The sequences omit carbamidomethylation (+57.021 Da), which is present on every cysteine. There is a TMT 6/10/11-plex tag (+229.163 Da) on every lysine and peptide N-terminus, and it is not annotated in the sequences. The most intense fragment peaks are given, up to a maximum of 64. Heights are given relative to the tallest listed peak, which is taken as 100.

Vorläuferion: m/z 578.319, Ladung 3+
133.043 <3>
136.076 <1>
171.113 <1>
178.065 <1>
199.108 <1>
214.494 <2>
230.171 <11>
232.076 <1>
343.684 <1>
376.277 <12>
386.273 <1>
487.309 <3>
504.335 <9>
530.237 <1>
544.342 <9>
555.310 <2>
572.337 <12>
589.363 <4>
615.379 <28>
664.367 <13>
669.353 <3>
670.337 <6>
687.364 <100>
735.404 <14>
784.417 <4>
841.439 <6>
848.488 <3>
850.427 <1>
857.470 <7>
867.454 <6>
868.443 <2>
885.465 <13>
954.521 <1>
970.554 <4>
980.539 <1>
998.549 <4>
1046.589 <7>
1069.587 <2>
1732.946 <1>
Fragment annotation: 687.364 b4, 735.404 y4, 664.367 y3, 885.465 b6, 572.337 b3, 376.277 y1, 230.171 cleaved tag, 504.335 y2, 544.342 a3, 1046.589 y7, 857.470 a6, 867.454 b6-H2O, 670.337 b4-NH3, 970.554 a7, 784.417 b5, 998.549 b7, 487.309 y2-NH3, 669.353 b4-H2O, 848.488 y5, 133.043 imm. C(cam), 1069.587 b8, 555.310 b3-NH3, 868.443 b6-NH3, 199.108 PT internal, 980.539 b7-H2O, 232.076 AC internal, 171.113 PT-CO internal, 1732.946 p, 386.273 b1
Proposed sequence: RGEDPTIACQK
Est. probability: 0.99
Close rivals: none
Modified residues: only the fixed ones
Monoisotopic mass: 1731.9343 Da
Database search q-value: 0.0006
Protein's organism: Homo sapiens
Neutral mass: 1731.935 Da

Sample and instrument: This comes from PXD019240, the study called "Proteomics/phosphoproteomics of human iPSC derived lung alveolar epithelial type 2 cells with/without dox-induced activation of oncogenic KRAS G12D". The sample originates from Homo sapiens. Recorded for this sample: strain: iPSC line with NKX2-1 GFP and SFTPC tdTomato reporters; material: iPSC-derived alveolar epithelial type 2 cells; genotype: doxycycline-inducible KRAS G12D in AAVS1; extract: whole proteome; tmt mix: doxycycline vs vehicle. The digest was prepared with trypsin. Data acquired on Q Exactive HF-X. Fragment m/z values are singly charged equivalents where a charge could be assigned, and as recorded otherwise.